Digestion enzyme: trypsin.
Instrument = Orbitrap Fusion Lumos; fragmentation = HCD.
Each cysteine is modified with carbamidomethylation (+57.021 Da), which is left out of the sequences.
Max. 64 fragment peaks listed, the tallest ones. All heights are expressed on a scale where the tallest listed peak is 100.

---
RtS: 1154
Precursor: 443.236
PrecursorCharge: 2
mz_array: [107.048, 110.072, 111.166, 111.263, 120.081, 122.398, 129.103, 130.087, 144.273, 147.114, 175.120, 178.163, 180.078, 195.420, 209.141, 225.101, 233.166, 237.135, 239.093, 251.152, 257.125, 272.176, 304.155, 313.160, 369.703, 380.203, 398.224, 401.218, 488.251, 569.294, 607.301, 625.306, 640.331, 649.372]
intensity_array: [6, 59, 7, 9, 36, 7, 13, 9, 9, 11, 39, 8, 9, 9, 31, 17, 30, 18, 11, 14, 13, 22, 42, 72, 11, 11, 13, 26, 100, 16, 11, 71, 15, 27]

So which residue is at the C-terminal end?
Arginine (R)

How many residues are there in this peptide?
7 residues.

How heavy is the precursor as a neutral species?
884.457 Da [(m/z − 1.00728) × 2].

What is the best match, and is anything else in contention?
FLHSPER (confident, 99%)

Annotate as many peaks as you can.
- 110.072: imm H
- 120.081: imm F
- 175.120: y1
- 225.101: HS internal
- 233.166: a2
- 251.152: LH internal
- 304.155: y5-H2O 2+
- 313.160: y5 2+
- 369.703: y6 2+
- 398.224: b3
- 401.218: y3
- 488.251: y4
- 607.301: y5-H2O
- 625.306: y5

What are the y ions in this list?
y1, y3, y4, y5 and y6.

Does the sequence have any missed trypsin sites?
None.

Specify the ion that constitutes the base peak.
The peak at m/z 488.251 is y4: the last 4 residues (SPER), charge 1+.